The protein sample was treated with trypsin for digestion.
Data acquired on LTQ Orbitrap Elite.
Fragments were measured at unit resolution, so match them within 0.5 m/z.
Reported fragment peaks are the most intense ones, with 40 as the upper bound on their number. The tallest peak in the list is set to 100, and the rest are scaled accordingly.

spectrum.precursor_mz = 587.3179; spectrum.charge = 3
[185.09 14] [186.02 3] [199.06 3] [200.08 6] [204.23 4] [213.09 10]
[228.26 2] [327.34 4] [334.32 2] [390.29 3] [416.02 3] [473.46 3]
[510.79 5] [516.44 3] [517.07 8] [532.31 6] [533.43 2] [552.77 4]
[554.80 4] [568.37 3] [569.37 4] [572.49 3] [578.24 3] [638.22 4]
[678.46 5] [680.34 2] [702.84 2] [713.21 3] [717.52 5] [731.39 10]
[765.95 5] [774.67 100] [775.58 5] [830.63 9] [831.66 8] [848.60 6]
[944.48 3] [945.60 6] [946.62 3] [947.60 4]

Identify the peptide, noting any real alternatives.
1. VLSGEDKSNIK[Carbamidomethyl]AAWGK (0.85)

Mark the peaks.
y14++ at 774.67 | a2 at 185.09 | b2 at 213.09 | y7 at 830.63 | y5 at 532.31 | y6 at 717.52 | y2 at 204.23 | y11++ at 638.22 | y3 at 390.29 | y8 at 944.48 | y9++ at 516.44 | y5 iso1 at 533.43